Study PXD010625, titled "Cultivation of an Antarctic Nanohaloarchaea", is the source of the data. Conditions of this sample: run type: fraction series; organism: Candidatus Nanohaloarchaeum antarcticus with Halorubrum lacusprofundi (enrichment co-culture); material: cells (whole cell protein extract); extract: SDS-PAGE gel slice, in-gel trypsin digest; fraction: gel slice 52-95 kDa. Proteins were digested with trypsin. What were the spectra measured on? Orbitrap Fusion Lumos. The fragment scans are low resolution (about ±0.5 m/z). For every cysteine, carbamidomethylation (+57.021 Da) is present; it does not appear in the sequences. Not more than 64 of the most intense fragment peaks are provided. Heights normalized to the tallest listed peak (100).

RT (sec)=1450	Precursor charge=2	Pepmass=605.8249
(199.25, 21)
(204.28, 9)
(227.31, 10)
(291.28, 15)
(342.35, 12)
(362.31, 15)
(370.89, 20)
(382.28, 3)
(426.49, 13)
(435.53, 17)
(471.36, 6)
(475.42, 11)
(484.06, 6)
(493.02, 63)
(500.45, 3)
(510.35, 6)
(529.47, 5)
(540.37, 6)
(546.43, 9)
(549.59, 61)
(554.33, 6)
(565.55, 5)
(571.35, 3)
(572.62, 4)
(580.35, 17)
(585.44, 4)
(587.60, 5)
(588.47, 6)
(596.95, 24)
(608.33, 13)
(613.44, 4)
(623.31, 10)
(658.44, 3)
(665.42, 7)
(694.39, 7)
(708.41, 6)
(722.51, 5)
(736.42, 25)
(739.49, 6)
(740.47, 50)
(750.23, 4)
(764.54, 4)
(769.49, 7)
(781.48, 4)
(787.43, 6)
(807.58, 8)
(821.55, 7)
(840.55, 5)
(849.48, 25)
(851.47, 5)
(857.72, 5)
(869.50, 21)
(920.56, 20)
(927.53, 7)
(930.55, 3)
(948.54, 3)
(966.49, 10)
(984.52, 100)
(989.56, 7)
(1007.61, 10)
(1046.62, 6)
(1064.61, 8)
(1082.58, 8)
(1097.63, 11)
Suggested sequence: LLDEHGAIASGK
Assignment confidence: 99%
Next best: none close
Monoisotopic mass: 1209.6354 Da
Explained intensity: 82%
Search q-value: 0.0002
Neutral mass: 1209.635 Da
Stretches of unproven order: none
What each peak is: y2 (204.28), y3 (291.28), y4 (362.31), y5 (475.42), y6 (546.43), y8 (740.47), y8²⁺ (370.89), y9 (869.50), y9²⁺ (435.53), y10 (984.52), y10²⁺ (493.02), y11 (1097.63), y11²⁺ (549.59), b2 (227.31), b3 (342.35), b4 (471.36), b5 (608.33), b6 (665.42), b7 (736.42), b8 (849.48), b9 (920.56), b10 (1007.61), b11 (1064.61), y6-NH3 (529.47), y7-H2O (585.44), y8-H2O (722.51), y9-H2O (851.47), y9-H2O²⁺ (426.49), y10-H2O (966.49), b10-H2O (989.56), b11-H2O (1046.62), a2 (199.25), a5 (580.35), a7 (708.41), a8 (821.55), precursor-H2O²⁺ (596.95)